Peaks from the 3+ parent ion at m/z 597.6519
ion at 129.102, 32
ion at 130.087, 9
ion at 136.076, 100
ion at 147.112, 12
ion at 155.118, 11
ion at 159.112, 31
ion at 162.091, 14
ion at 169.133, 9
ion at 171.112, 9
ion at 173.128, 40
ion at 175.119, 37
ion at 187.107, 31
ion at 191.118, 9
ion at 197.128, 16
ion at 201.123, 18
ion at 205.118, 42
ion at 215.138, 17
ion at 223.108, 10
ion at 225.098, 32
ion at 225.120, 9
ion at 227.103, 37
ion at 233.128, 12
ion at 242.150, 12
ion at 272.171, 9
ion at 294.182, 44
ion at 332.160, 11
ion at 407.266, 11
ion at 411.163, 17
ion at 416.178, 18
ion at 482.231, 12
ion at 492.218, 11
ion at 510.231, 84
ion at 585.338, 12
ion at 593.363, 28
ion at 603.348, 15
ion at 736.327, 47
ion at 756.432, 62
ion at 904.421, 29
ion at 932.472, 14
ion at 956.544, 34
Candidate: SHGEVPEVSIYSVIFK [confident, 99%]
Formula: C83H127N19O25 | Mass error: +4.9 ppm | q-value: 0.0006 | Precursor neutral mass: 1789.934 Da | Residues the ladder does not order: S1-H2, G3-E4, P6-E7, S9-I10, S12-V13
Peak assignments:
mz,ion
129.102,y(1)-H2O
130.087,y(1)-NH3
136.076,immonium Y
147.112,y(1)
159.112,internal VS-CO
169.133,internal VP-CO
173.128,internal SI-CO
187.107,internal VS
197.128,internal VP
201.123,internal SI
225.098,b(2)
227.103,internal PE
294.182,y(2)
407.266,y(3)
411.163,b(4)
492.218,b(5)-H2O
510.231,b(5)
593.363,y(5)
736.327,b(7)
756.432,y(6)
904.421,b(9)-H2O
956.544,y(8)

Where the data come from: Sample source (organism): Mus musculus. Sample details: material: whole brain lysate immunoprecipitate; treatment: anti-Gαo IP, GDP; dose: 100 µM nucleotide; extract: gel plug in-gel tryptic digest. Proteins were proteolysed with trypsin. MS instrument: Q Exactive Plus.